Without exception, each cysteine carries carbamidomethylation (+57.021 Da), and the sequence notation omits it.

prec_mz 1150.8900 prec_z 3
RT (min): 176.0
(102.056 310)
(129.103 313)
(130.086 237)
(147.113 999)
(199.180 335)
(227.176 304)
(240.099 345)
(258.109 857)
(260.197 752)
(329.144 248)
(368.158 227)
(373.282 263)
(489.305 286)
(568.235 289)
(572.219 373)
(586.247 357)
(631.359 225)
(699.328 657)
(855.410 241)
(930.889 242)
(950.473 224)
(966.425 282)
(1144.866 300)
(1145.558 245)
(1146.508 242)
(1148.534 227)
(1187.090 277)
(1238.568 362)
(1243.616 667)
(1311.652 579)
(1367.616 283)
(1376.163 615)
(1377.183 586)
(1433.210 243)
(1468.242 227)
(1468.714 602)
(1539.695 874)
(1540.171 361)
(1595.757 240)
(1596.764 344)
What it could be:
* EQQEAIEHIDEVQNEIDRLN[Deamidated]EQASEEILK | 25%
* EQQEAIEHIDEVQN[Deamidated]EIDRLNEQASEEILK | 25%
* EQQEAIEHIDEVQNEIDRLNEQ[Deamidated]ASEEILK | 20%
* EQQEAIEHIDEVQ[Deamidated]NEIDRLNEQASEEILK | 15%
Protein: Protein SET (SET, Q01105); Location: 40-68; Precursor neutral mass: 3449.648 Da
Assigned peaks, assuming the first: 102.056: a1, 129.103: y1-H2O, 130.086: y1-NH3, 147.113: y1, 199.180: IL-CO internal, 227.176: IL internal, 240.099: b2-H2O, 258.109: b2, 260.197: y2, 329.144: QEA internal, 368.158: b3-H2O, 373.282: y3, 568.235: b5-H2O, 586.247: b5, 699.328: b6, 1145.558: b19 2+, 1243.616: y21 2+, 1433.210: y24 2+, 1539.695: b26 2+

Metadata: The sample under study is from Homo sapiens. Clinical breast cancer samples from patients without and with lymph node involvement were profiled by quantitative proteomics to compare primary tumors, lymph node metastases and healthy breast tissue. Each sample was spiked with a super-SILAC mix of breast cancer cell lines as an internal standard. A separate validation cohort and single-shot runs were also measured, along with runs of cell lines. Conditions of this sample: strain: MCF7; material: cell line. Protease: trypsin. Fragmented using HCD.